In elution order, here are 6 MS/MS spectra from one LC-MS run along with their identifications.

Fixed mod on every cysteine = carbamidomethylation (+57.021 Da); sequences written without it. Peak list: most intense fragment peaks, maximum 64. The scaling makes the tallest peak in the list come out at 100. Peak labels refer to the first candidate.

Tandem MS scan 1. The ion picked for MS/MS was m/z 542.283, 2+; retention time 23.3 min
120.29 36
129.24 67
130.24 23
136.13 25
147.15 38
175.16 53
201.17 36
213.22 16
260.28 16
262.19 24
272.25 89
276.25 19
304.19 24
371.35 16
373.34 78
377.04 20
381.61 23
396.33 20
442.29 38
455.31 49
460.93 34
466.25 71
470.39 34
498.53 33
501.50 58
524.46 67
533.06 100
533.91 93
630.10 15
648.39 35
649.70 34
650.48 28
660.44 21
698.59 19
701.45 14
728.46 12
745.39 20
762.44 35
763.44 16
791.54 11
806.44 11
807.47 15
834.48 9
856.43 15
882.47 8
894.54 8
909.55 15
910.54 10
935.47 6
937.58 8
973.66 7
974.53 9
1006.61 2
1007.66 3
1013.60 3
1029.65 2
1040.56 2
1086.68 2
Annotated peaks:
m/z 276.25: y2 +TR
m/z 373.34: y3 +P
m/z 501.50: y4 +K
m/z 648.39: y5 +F
m/z 762.44: y6 +N
m/z 745.39: y6-17
m/z 304.19: b3-18
m/z 147.15: a2
m/z 175.16: y1 or b2
m/z 455.31: y7(2+) or b8(2+)
m/z 909.55: y7 or b8
m/z 533.06: parent-18(2+)
m/z 120.29: imm. F
m/z 763.44: y6 isotope
Potential peptides:
  SSFNFKPTR: 0.99
Modified residues: none
Chemical formula: C49H74N14O14
Backbone bonds with an ion: 5 of 8
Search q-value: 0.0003
Measured neutral mass: 1082.551 Da
Order taken from the database: S1-F3, T8-R9

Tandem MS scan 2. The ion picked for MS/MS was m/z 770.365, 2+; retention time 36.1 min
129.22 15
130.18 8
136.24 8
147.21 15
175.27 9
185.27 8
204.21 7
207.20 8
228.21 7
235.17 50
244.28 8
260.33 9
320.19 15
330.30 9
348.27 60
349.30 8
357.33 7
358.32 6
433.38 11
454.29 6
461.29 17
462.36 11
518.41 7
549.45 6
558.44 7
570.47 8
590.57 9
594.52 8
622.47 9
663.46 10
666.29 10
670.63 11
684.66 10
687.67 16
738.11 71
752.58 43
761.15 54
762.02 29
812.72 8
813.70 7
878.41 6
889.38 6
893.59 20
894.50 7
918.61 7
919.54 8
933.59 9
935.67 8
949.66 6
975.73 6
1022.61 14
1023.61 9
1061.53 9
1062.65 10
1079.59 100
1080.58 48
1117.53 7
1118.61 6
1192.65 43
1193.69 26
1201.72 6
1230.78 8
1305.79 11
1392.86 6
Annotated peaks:
m/z 147.21: y1 +K
m/z 260.33: y2 +I
m/z 462.36: y4 +SD
m/z 549.45: y5 +S
m/z 663.46: y6 +N
m/z 893.59: y8 +TE
m/z 1022.61: y9 +E
m/z 1079.59: y10 +G
m/z 1192.65: y11 +I
m/z 1305.79: y12 +L
m/z 1392.86: y13 +S
m/z 235.17: b2 +M(+15.99)S
m/z 348.27: b3 +L
m/z 461.29: b4 +I
m/z 518.41: b5 +G
m/z 129.22: y1-18
m/z 357.33: y3-18
m/z 1062.65: y10-17
m/z 330.30: b3-18
m/z 207.20: a2
m/z 320.19: a3
m/z 433.38: a4
m/z 1061.53: b10-17 or y10-18
m/z 761.15: parent-18(2+)
m/z 894.50: y8 isotope
m/z 1023.61: y9 isotope
m/z 1080.58: y10 isotope
m/z 1193.69: y11 isotope
Potential peptides:
  M(+15.99)SLIGETENSSDIK: 0.99
Modified residues: oxidation on M1
Chemical formula: C62H106N16O27S
Backbone bonds with an ion: 11 of 13
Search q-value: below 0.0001
Measured neutral mass: 1538.715 Da
Order taken from the database: T7-E8, S11-D12

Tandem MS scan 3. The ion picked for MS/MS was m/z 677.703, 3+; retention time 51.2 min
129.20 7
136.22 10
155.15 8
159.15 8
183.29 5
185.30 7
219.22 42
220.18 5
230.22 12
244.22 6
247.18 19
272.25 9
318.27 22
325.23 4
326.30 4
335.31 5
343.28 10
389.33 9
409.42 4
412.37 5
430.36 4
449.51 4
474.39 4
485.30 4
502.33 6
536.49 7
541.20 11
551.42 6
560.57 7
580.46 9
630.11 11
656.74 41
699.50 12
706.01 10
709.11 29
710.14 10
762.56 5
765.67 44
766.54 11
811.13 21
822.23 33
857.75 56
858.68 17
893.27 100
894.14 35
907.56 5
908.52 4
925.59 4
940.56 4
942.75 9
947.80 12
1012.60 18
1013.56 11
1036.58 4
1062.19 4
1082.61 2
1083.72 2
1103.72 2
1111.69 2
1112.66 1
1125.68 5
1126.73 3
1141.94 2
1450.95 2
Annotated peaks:
m/z 335.31: y3 +STK
m/z 551.42: y5 +TD
m/z 630.11: y12(2+)
m/z 709.11: y14(2+) +SA
m/z 765.67: y15(2+) +L
m/z 822.23: y16(2+) +L
m/z 857.75: y17(2+) +A
m/z 893.27: y18(2+) +A
m/z 942.75: y19(2+) +V
m/z 247.18: b2 +M(+15.99)V
m/z 318.27: b3 +A
m/z 389.33: b4 +A
m/z 502.33: b5 +L
m/z 129.20: y1-18
m/z 230.22: y2-18
m/z 219.22: a2
Potential peptides:
  M(+15.99)VAALLSAGARPNLVTDSTK: 0.99
Modified residues: oxidation on M1
Chemical formula: C86H151N25O29S
Backbone bonds with an ion: 9 of 19
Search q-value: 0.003
Measured neutral mass: 2030.087 Da
Order taken from the database: S7-A8, G9-V15, T16-D17, S18-K20

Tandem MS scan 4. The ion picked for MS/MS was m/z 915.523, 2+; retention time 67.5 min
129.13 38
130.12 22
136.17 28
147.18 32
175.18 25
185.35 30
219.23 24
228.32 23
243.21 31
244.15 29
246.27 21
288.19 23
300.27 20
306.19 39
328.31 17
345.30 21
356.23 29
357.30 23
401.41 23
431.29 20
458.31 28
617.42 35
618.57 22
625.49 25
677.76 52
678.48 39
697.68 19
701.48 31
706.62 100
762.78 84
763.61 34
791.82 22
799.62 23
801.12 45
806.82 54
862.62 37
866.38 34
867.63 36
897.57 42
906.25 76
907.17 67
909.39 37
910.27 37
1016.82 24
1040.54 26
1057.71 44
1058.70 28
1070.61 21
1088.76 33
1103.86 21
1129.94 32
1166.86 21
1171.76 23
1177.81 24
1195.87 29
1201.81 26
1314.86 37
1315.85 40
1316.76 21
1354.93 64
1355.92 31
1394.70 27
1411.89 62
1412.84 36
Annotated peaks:
m/z 147.18: y1 +K
m/z 246.27: y2 +V
m/z 345.30: y3 +V
m/z 701.48: y6 +DKL
m/z 1057.71: y9 +LEN
m/z 1354.93: y12 +PSI
m/z 1411.89: y13 +G
m/z 706.62: y13(2+)
m/z 806.82: y15(2+) +SL
m/z 219.23: b2 +FA
m/z 306.19: b3 +S
m/z 129.13: y1-18
m/z 228.32: y2-18
m/z 328.31: y3-17
m/z 697.68: y13-18(2+)
m/z 288.19: b3-18
m/z 401.41: b4-18
m/z 458.31: y4 or b5-18
m/z 906.25: parent-18(2+)
m/z 1058.70: y9 isotope
m/z 1355.92: y12 isotope
m/z 1412.84: y13 isotope
Potential peptides:
  FASLGPSILENDKLVVK: 0.99
Modified residues: none
Chemical formula: C84H140N20O25
Backbone bonds with an ion: 9 of 16
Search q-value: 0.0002
Measured neutral mass: 1829.031 Da
Order taken from the database: F1-A2, P6-I8, L9-N11, D12-L14

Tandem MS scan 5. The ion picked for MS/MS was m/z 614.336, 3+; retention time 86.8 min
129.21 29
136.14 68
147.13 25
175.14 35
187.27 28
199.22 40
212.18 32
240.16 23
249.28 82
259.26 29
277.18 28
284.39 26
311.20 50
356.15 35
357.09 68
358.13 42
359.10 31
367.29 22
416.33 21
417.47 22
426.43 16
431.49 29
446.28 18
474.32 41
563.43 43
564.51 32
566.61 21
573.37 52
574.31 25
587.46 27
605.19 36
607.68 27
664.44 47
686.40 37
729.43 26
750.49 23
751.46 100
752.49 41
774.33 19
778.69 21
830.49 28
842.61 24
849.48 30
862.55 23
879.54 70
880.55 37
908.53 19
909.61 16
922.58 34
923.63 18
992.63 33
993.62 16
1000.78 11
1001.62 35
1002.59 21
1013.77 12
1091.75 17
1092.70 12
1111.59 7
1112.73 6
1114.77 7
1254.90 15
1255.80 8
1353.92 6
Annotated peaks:
m/z 175.14: y1 +R
m/z 416.33: y3 +QI
m/z 563.43: y4 +F
m/z 664.44: y5 +T
m/z 751.46: y6 +S
m/z 879.54: y7 +Q
m/z 992.63: y8 +I
m/z 1091.75: y9 +V
m/z 1353.92: y11 +VY
m/z 277.18: b2 +IY
m/z 587.46: b5 +PNV
m/z 750.49: b6 +Y
m/z 849.48: b7 +V
m/z 431.49: y7-18(2+)
m/z 259.26: b2-18
m/z 249.28: a2
m/z 136.14: imm. Y
m/z 752.49: y6 isotope
m/z 880.55: y7 isotope
m/z 993.62: y8 isotope
m/z 1092.70: y9 isotope
Potential peptides:
  IYPNVYVIQSTFQIR: 0.99
Modified residues: none
Chemical formula: C87H133N21O23
Backbone bonds with an ion: 11 of 14
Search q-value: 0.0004
Measured neutral mass: 1839.986 Da
Order taken from the database: I1-Y2, P3-N4, Q13-I14

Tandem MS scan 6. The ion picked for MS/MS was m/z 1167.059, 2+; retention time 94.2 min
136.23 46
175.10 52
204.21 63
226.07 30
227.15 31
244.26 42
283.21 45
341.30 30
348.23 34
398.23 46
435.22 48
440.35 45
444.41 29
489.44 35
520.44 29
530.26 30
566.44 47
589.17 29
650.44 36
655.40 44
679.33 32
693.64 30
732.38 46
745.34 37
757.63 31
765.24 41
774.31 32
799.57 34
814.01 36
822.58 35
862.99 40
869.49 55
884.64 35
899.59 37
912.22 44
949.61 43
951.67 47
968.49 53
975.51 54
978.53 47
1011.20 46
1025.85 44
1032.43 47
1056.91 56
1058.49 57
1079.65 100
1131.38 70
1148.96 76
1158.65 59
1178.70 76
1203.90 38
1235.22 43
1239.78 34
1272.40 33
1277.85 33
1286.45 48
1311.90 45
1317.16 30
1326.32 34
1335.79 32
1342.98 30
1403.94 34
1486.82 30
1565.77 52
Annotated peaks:
m/z 348.23: y3 +NSK
m/z 435.22: y4 +S
m/z 566.44: y5 +M
m/z 679.33: y6 +L
m/z 1079.65: y10
m/z 1178.70: y11 +V
m/z 1277.85: y12 +V
m/z 1565.77: y14 +CQ
m/z 398.23: b3 +YFS
m/z 655.40: b6 +SLG
m/z 1311.90: b12
m/z 283.21: a2
Potential peptides:
  YFSSLGICQVVGDDLLMSNSK: 0.99
Modified residues: only the fixed ones
Chemical formula: C101H161N25O34S2
Backbone bonds with an ion: 11 of 20
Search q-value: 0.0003
Measured neutral mass: 2332.103 Da
Order taken from the database: Y1-S3, S4-G6, C8-Q9, D13-L15, N19-K21

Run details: Biological source: Arabidopsis thaliana. Affinity purification-mass spectrometry was used to identify proteins interacting with the Arabidopsis histone H3K4 methyltransferase SDG2 and the COMPASS-like subunit S2Lb. Immunoprecipitates from myc-SDG2 and S2Lb-GFP expressing seedlings were compared with wild-type seedling controls across biological replicates. Sample conditions: material: seedlings; time: 10 days old. Proteolytic enzyme: trypsin. Which instrument? Orbitrap Fusion. Low-resolution MS/MS; allow 0.5 m/z on fragment masses.